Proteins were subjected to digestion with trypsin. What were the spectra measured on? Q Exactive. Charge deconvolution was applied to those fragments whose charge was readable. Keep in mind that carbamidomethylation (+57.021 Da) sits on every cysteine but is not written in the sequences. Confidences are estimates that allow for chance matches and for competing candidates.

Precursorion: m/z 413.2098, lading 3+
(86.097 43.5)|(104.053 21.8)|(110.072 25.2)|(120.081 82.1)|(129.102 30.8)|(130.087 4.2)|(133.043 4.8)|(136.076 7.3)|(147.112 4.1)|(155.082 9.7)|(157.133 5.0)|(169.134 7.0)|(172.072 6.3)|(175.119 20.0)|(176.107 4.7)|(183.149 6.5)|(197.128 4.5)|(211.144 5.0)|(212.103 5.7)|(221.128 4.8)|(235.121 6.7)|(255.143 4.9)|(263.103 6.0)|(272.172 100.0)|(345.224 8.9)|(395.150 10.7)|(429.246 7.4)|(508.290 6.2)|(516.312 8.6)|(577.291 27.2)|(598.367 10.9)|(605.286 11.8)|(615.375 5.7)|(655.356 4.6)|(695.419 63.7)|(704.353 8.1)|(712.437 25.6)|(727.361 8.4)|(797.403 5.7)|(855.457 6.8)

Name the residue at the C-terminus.
Arginine (R).

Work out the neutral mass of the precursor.
Subtract 1.00728 from the m/z and multiply the result by 3: 1236.608 Da.

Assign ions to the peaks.
175.119 y1 +R
272.172 y2 +P
395.150 b3 +CPH
605.286 b5 +PL
704.353 b6 +V
255.143 y2-NH3
133.043 a1
577.291 a5
183.149 int. PL-CO
211.144 int. PL
235.121 int. PH
263.103 int. FD
86.097 imm L/I
110.072 imm H
120.081 imm F

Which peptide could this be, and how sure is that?
CPHPLVFDPR
P(correct): 99%

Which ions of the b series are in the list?
b3, b5 and b6.

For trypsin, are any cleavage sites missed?
It has none.